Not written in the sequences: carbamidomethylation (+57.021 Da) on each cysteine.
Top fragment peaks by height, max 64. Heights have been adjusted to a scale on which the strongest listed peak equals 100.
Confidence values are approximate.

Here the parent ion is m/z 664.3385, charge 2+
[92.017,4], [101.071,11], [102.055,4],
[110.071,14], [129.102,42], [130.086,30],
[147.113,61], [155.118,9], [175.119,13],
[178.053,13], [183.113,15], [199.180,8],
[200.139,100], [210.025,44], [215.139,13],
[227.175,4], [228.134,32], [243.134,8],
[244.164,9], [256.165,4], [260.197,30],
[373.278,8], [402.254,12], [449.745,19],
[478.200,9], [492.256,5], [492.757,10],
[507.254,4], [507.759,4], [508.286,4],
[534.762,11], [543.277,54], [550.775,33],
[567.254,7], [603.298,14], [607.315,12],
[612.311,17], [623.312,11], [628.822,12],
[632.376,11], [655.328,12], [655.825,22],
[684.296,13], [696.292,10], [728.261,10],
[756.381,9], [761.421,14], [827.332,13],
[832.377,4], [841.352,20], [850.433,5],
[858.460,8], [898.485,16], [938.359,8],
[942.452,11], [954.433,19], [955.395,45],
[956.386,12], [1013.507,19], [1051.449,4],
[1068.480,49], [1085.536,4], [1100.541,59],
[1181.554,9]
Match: NLSDHEMQLIK (0.99)
Modifications: none
Formula: C56H94N16O19S
Monoisotopic mass: 1326.6602 Da
Precursor mass error: +1.7 ppm
Bond coverage: 10 of 10
Protein's organism: Pseudomonas aeruginosa
Order not shown by the fragments: none
Fragment annotation: 147.113 y1, 260.197 y2, 373.278 y3, 632.376 y5, 761.421 y6, 898.485 y7, 449.745 y7(2+), 1013.507 y8, 507.254 y8(2+), 1100.541 y9, 550.775 y9(2+), 607.315 y10(2+), 228.134 b2, 567.254 b5, 696.292 b6, 827.332 b7, 955.395 b8, 478.200 b8(2+), 1068.480 b9, 1181.554 b10, 129.102 y1-H2O, 130.086 y1-NH3, 938.359 b8-NH3, 1051.449 b9-NH3, 200.139 a2, 655.328 prec-H2O(2+), 655.825 prec-NH3(2+), 199.180 internal LI-CO, 227.175 internal LI, 101.071 immonium Q, 102.055 immonium E, 110.071 immonium H, 507.759 y8(2+) M+1

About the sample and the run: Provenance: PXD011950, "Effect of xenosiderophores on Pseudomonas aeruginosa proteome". The sample was prepared from Pseudomonas aeruginosa PAO1. The proteins were cleaved with trypsin. The spectra were recorded on Q Exactive.